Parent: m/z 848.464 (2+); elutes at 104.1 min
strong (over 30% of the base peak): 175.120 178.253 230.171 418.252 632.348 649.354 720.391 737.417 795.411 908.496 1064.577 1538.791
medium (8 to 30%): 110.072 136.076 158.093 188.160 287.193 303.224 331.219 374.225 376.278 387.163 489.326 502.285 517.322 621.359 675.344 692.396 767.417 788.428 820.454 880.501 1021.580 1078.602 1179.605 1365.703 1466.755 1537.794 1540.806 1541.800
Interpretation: (+229.16)-TSVDYLLGLTNDR, firm
Chemical formula: C71[13C]4H123N18[15N]O25
Calculated mass: 1694.9042 Da
Protein match: Transcriptional regulator, XRE family (Dhaf_0656, B8FVT5)
Residues: 55-67
Neutral mass: 1694.913 Da
Annotated peaks:
y1 175.120
y6 675.344
y7 788.428
y9 1064.577
y10 1179.605
y12 1365.703
b1 331.219
b2 418.252
b3 517.322
b4 632.348
b5 795.411
b6 908.496
b7 1021.580
b8 1078.602
y1-NH3 158.093
y3-NH3 387.163
a1 303.224
a3 489.326
a5 767.417
a6 880.501
immonium Y 136.076
cleaved tag 230.171

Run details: The sample is from Desulfitobacterium hafniense DCB-2. Sample conditions: strain: DCB-2; material: cells; extract: OFF-Gel peptide fraction; fraction: 01. enzyme=trypsin. Recorded with HCD fragmentation (instrument: Orbitrap Fusion Lumos).